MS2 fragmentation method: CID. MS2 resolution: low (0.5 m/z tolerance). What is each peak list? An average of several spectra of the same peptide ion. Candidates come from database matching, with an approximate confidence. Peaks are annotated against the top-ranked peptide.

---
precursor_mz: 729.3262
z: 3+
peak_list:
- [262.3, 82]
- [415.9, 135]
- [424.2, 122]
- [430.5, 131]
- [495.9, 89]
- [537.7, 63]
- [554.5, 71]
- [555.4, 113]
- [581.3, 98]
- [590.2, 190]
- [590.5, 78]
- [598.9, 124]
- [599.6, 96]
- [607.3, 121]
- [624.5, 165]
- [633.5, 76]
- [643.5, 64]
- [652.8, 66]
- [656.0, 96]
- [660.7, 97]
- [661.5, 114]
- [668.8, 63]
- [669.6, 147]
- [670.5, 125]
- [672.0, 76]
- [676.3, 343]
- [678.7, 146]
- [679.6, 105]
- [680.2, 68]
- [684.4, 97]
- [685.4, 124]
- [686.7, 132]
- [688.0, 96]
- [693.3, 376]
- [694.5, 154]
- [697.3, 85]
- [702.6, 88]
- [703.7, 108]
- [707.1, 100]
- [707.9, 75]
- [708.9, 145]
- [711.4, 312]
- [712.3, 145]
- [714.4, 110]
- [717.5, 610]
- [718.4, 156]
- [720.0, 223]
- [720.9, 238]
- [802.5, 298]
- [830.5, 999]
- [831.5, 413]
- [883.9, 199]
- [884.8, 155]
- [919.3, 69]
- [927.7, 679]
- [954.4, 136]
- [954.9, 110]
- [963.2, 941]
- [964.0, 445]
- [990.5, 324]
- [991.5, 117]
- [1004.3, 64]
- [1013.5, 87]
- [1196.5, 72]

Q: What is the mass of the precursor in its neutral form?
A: 2184.957 Da. Working: subtract the proton mass 1.00728 from the m/z, then multiply by 3.

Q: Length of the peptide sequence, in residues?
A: Residues: 19.

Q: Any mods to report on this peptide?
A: Yes, this peptide has carbamidomethylation on C1 and carbamidomethylation on C11.

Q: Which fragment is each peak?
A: 830.5 (y8+) | 415.9 (y8++) | 990.5 (y9+) | 495.9 (y9++) | 652.8 (y12++) | 720.9 (y13++) | 802.5 (y14++) | 883.9 (y15++) | 927.7 (y16++) | 1013.5 (y18++) | 676.3 (y18+++) | 1196.5 (b10+) | 598.9 (b10++) | 678.7 (b11++) | 643.5 (y12-H2O++) | 554.5 (b9-H2O++) | 262.3 (y2+ or b2+) | 963.2 (y17++ or b17++) | 831.5 (y8+ 13C) | 991.5 (y9+ 13C)

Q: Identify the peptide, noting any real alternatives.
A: C[Carbamidomethyl]TASYYHQNAC[Carbamidomethyl]PSSLALDK 99%